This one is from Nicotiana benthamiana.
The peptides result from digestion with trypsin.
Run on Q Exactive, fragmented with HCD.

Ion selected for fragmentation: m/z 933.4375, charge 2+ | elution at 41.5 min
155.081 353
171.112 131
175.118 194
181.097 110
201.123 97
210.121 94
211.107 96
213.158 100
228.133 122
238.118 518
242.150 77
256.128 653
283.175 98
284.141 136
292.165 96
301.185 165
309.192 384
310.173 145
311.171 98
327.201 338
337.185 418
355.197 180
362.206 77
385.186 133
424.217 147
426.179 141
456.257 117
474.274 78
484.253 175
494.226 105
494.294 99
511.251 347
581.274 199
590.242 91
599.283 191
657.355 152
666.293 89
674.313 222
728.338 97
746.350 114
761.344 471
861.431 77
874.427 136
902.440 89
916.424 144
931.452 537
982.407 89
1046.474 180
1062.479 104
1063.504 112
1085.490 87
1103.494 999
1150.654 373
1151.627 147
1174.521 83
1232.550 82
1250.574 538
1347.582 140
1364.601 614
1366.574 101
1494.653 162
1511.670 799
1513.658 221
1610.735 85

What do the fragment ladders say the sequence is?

The precursor appears at m/z 933.4375 with charge 2+; its neutral mass is 1864.860 Da.

y series | from C-terminus | start H2O + H+ (19.018):
y2 310.173: +291.155 = perhaps K + Y (order unknown)
y3 424.217: +114.044 = N
y4 511.251: +87.034 = S
y5 674.313: +163.062 = Y
y6 761.344: +87.031 = S
y7 874.427: +113.083 = L/I
y8 931.452: +57.025 = G
y9 1046.474: +115.022 = D
y10 1103.494: +57.020 = G
y11 1250.574: +147.080 = F
y12 1364.601: +114.027 = N
y13 1511.670: +147.069 = F
y14 1610.735: +99.065 = V
Final y -> MH+: 255.13 = an unread stretch

b series from the N-terminal end, starting value H+ (1.007):
b2 155.081: +154.074 = perhaps G + P (order unknown)
b3 256.128: +101.047 = T
b4 355.197: +99.069 = V

Sequence with mass gaps: {154.074}TVFNFGDGLSYSN{291.155}. Mass does not tell L from I, so L stands for either.

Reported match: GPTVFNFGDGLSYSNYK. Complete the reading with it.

Gap 154.074 -> GP (154.074)
Gap 291.155 -> YK (291.158)
The whole peptide comes to 1864.863 Da, against 1864.860 measured.

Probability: 0.99
Fragment matches:
1103.49	y10
1511.67	y13
256.13	b3
1364.60	y12
1250.57	y11
931.45	y8
238.12	b3-H2O
761.34	y6
337.19	b4-H2O
155.08	b2
511.25	y4
327.20	a4
674.31	y5
599.28	b6-NH3
355.20	b4
1046.47	y9
484.25	b5-H2O
1494.65	y13-NH3
424.22	y3
310.17	y2
1347.58	y12-NH3
874.43	y7
171.11	internal-GL
228.13	a3
746.35	b7-NH3
494.23	y4-NH3
201.12	internal-TV
292.17	y2-H2O
1085.49	y10-H2O
1610.74	y14
1232.55	y11-H2O